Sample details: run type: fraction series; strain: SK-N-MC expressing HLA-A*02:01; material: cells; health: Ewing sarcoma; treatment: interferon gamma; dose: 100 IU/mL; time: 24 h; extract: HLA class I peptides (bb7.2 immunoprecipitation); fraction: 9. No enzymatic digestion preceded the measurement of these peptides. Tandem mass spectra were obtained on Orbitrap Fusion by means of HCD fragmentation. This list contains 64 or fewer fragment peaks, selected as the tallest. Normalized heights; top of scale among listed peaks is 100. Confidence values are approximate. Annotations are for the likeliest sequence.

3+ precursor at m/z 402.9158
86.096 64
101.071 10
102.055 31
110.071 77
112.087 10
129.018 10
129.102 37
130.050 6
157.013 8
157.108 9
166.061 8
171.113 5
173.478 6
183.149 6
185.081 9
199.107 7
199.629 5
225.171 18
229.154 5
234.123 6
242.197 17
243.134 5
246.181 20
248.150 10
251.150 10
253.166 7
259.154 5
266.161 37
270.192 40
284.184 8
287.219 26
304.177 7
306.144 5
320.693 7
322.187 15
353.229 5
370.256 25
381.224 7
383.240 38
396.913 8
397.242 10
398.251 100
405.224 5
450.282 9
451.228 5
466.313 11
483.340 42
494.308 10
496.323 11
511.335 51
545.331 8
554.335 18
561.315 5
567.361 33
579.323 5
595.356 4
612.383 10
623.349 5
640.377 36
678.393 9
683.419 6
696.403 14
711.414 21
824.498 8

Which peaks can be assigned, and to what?
m/z 86.096: imm. L/I
m/z 101.071: imm. Q
m/z 102.055: imm. E
m/z 110.071: imm. H
m/z 112.087: imm. R-17
m/z 199.629: b3^2+
m/z 229.154: y2-17
m/z 242.197: a2
m/z 243.134: int(LE)
m/z 246.181: y2
m/z 251.150: int(IH)
m/z 253.166: b2-17
m/z 266.161: int(HK)
m/z 270.192: b2
m/z 284.184: y5^2+
m/z 320.693: b5^2+
m/z 322.187: int(AIH)
m/z 370.256: a3
m/z 381.224: b3-17
m/z 383.240: y3
m/z 396.913: p-18^3+
m/z 397.242: p-17^3+
m/z 398.251: b3
m/z 450.282: int(AIHK)
m/z 451.228: int(EAIH)
m/z 483.340: a4
m/z 494.308: b4-17
m/z 496.323: y4
m/z 511.335: b4
m/z 545.331: b9^2+
m/z 567.361: y5
m/z 612.383: a5
m/z 623.349: b5-17
m/z 640.377: b5
m/z 678.393: y6-18
m/z 683.419: a6
m/z 696.403: y6
m/z 711.414: b6
m/z 824.498: b7

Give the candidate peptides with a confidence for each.
RLQLEAIHKV [99%]